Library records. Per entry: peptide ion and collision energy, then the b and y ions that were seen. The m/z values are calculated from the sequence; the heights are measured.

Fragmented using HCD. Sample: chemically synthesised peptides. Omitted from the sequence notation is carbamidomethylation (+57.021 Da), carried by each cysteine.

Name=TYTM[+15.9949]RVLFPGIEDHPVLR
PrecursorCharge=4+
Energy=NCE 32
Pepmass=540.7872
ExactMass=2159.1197
175.1190; 120 y1 | 242.6657; 100 y4^2 | 265.1183; 140 b2 |
288.2030; 40 y2 | 311.1952; 100 y5^2 | 335.1549; 20 b5^2 |
368.7086; 100 y6^2 | 378.2085; 310 y10^3 | 384.6891; 90 b6^2 |
387.2714; 40 y3 | 427.2313; 100 y11^3 | 433.2299; 80 y7^2 |
441.2311; 30 b7^2 | 484.3242; 650 y4 | 489.7720; 80 y8^2 |
518.2827; 260 y9^2 | 566.8091; 1000 y10^2 | 598.9943; 50 y15^3 |
621.3831; 360 y5 | 632.6769; 470 y16^3 | 640.3433; 140 y11^2 |
669.3025; 40 b5 | 687.0313; 50 y17^3 | 736.4100; 180 y6 |
768.3709; 90 b6 | 865.4526; 230 y7 | 881.4550; 160 b7 |
978.5367; 60 y8 | 1028.5233; 90 b8 | 1035.5582; 110 y9 |
1132.6110; 50 y10

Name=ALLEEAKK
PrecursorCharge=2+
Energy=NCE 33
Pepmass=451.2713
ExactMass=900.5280
147.1128; 170 y1 | 185.1284; 370 b2 | 275.2078; 170 y2 |
298.2125; 40 b3 | 346.2449; 170 y3 | 359.2107; 140 y6^2 |
415.7527; 80 y7^2 | 427.2551; 10 b4 | 475.2875; 220 y4 |
604.3301; 510 y5 | 717.4141; 1000 y6 | 830.4982; 60 y7

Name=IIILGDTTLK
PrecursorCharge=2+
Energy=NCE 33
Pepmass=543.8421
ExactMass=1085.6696
147.1128; 20 y1 | 227.1754; 800 b2 | 260.1969; 40 y2 |
340.2595; 170 b3 | 361.2445; 50 y3 | 462.2922; 110 y4 |
577.3192; 40 y5 | 634.3406; 540 y6 | 747.4247; 570 y7 |
860.5088; 1000 y8 | 973.5928; 90 y9

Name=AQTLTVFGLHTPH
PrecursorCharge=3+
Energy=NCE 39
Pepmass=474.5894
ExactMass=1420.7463
156.0768; 1000 y1 | 200.1030; 680 b2 | 246.1217; 200 y4^2 |
253.1295; 1000 y2 | 301.1506; 110 b3 | 302.6637; 70 y5^2 |
331.1745; 120 y6^2 | 354.1772; 210 y3 | 404.7086; 420 y7^2 |
454.2429; 90 y8^2 | 491.2361; 190 y4 | 504.7667; 40 y9^2 |
561.3087; 20 y10^2 | 604.3202; 40 y5 | 661.3416; 220 y6 |
808.4100; 280 y7 | 907.4785; 60 y8 | 1008.5261; 50 y9

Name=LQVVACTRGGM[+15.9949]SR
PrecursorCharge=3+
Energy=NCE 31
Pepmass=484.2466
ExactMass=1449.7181
175.1190; 70 y1 | 242.1499; 320 b2 | 341.2183; 40 b3 |
390.6927; 20 y7^2 | 470.7080; 50 y8^2 | 506.2266; 210 y9^2 |
555.7608; 480 y10^2 | 605.2950; 1000 y11^2 | 669.3243; 170 y12^2

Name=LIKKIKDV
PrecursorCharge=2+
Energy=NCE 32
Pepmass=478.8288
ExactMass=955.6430
118.0863; 80 y1 | 227.1754; 150 b2 | 233.1132; 150 y2 |
242.1863; 180 b4^2 | 361.2082; 230 y3 | 362.7758; 50 b6^2 |
365.7447; 320 y6^2 | 420.2893; 80 b7^2 | 422.2867; 260 y7^2 |
474.2922; 190 y4 | 483.3653; 90 b4 | 596.4494; 80 b5 |
602.3872; 430 y5 | 724.5444; 30 b6 | 730.4822; 1000 y6 |
843.5662; 150 y7

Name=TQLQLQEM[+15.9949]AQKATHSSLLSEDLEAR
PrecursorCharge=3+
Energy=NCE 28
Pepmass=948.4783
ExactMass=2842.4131
175.1190; 130 y1 | 230.1135; 1000 b2 | 246.1561; 261 y2 |
343.1976; 304 b3 | 471.2562; 217 b4 | 488.2827; 304 y4 |
584.3402; 87 b5 | 603.3097; 43 y5 | 678.8413; 87 y12^2 |
764.8837; 43 y14^2 | 819.3843; 348 y7 | 828.9312; 87 y15^2 |
841.4414; 43 b7 | 856.4252; 87 b15^2 | 928.4791; 174 y17^2 |
932.4683; 304 y8 | 1001.9968; 87 y18^2 | 1045.5524; 87 y9 |
1066.5181; 87 y19^2 | 1130.5474; 174 y20^2 | 1132.5845; 174 y10 |
1178.5760; 87 b21^2 | 1187.0894; 217 y21^2 | 1187.5725; 565 b10 |
1219.6165; 478 y11 | 1307.6606; 130 y23^2 | 1356.6754; 130 y12 |
1457.7230; 87 y13 | 1528.7601; 87 y14

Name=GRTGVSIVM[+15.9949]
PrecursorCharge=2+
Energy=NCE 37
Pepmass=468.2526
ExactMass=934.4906
166.0532; 1000 y1 | 214.1299; 20 b2 | 265.1216; 270 y2 |
315.1775; 10 b3 | 372.1990; 10 b4 | 471.2674; 50 b5 |
558.2994; 410 b6 | 671.3835; 430 b7 | 770.4519; 160 b8

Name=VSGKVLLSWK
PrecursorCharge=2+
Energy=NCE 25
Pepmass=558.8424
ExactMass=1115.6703
147.1128; 160 y1 | 187.1077; 120 b2 | 333.1921; 80 y2 |
372.2242; 100 b4 | 420.2242; 140 y3 | 437.2815; 40 y7^2 |
465.7922; 430 y8^2 | 471.2926; 110 b5 | 509.3082; 1000 y9^2 |
533.3082; 120 y4 | 584.3766; 80 b6 | 646.3923; 210 y5 |
697.4607; 100 b7 | 745.4607; 290 y6 | 784.4927; 70 b8 |
873.5557; 30 y7 | 930.5771; 190 y8 | 970.5720; 80 b9 |
1017.6091; 100 y9